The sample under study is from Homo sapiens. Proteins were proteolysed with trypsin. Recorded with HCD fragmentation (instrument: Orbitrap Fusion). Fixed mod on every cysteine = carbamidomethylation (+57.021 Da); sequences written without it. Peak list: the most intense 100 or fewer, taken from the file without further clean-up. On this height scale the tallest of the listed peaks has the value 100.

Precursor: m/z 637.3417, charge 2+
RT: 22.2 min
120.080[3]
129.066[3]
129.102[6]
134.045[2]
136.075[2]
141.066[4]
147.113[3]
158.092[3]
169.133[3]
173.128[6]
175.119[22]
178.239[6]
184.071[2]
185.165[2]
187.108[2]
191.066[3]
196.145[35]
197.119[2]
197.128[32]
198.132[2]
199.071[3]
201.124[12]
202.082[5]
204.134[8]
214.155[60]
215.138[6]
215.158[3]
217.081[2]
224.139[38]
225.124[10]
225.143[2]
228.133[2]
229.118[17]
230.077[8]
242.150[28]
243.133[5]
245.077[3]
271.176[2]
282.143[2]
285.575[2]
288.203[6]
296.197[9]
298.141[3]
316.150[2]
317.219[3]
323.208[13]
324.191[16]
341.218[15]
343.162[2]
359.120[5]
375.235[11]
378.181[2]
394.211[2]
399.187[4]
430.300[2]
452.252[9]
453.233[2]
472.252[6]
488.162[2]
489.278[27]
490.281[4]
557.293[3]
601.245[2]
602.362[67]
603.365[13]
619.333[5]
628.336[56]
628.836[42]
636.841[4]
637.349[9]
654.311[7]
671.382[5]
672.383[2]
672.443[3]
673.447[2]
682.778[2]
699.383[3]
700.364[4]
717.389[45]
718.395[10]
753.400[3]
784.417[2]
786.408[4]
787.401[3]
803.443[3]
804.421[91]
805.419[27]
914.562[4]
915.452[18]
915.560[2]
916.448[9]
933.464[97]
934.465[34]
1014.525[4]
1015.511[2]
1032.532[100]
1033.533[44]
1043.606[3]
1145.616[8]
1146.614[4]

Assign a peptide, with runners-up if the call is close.
1) QLVESDINSLR	0.99

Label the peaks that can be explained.
y1 175.12; y2 288.20; y3 375.24; y4 489.28; y5 602.36; y6 717.39; y7 804.42; y8 933.46; y9 1032.53; y10 1145.62; b2 242.15; b3 341.22; b5 557.29; y1-NH3 158.09; y2-NH3 271.18; y4-NH3 472.25; y6-H2O 699.38; y6-NH3 700.36; y7-H2O 786.41; y7-NH3 787.40; y8-H2O 915.45; y9-H2O 1014.53; y9-NH3 1015.51; b2-H2O 224.14; b2-NH3 225.12; b3-H2O 323.21; b3-NH3 324.19; b4-H2O 452.25; b4-NH3 453.23; b6-H2O 654.31; a2 214.16; parent-H2O^2 628.34; internal SL-CO 173.13; internal NS-H2O 184.07; internal ES-H2O 199.07; internal SL 201.12; internal NS 202.08; internal ES 217.08; internal IN 228.13; internal VE 229.12; internal VES-H2O 298.14; internal VES 316.15; internal DIN 343.16; a2+i 215.16; b2-H2O+i 225.14; y4+i 490.28; y5+i 603.37; parent-H2O^2+i 628.84; y6+i 718.40; y7+i 805.42; y8-H2O+i 916.45; y8+i 934.47; y9+i 1033.53; y10+i 1146.61

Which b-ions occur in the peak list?
b2, b3 and b5.

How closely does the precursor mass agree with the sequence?
Since the calculated m/z is 637.3410, the error works out to +1.2 ppm.

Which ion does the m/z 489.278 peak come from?
Peak m/z 489.278 -> y4: the last 4 residues (NSLR), charge 1+.

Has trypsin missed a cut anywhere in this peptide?
None.